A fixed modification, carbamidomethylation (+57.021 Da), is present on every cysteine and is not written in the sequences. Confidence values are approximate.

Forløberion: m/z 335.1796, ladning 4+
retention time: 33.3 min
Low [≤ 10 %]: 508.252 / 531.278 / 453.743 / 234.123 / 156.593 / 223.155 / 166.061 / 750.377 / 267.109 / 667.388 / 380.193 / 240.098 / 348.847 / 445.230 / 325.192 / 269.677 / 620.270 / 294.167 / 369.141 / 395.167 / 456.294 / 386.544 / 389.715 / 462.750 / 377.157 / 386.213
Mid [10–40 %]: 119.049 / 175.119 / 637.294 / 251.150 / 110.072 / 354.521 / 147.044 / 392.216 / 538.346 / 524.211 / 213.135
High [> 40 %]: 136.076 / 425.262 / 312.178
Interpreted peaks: imm(Y) 136.08, y3 425.26, y2 312.18, y1 175.12, internal LH 251.15, imm(H) 110.07, y8 3+ 354.52, y9 3+ 392.22, y4 538.35, internal HEQE 524.21, y3 2+ 213.14, internal LHEQ 508.25, y8 2+ 531.28, y7-H2O 2+ 453.74, y2 2+ 156.59, internal LH-CO 223.16, internal HE 267.11, y5 667.39, internal LHE 380.19, y5-H2O 2+ 325.19, y4 2+ 269.68, y2-H2O 294.17, internal HEQ 395.17, y6-NH3 2+ 389.72, y7 2+ 462.75, internal HEQ-H2O 377.16
Leading candidate: YLHEQEILHR, 99%
PTMs: none
Elemental formula: C60H92N18O17
Protein match: Serine/threonine-protein kinase PLK2 (PLK2, Q9NYY3)
Protein positions: 195-204
Protein's organism: Homo sapiens
Measured neutral mass: 1336.689 Da
Residues whose order the peaks leave open: E4-Q5

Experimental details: Sample from Homo sapiens. Protease for the digest: trypsin. Fragmentation: HCD.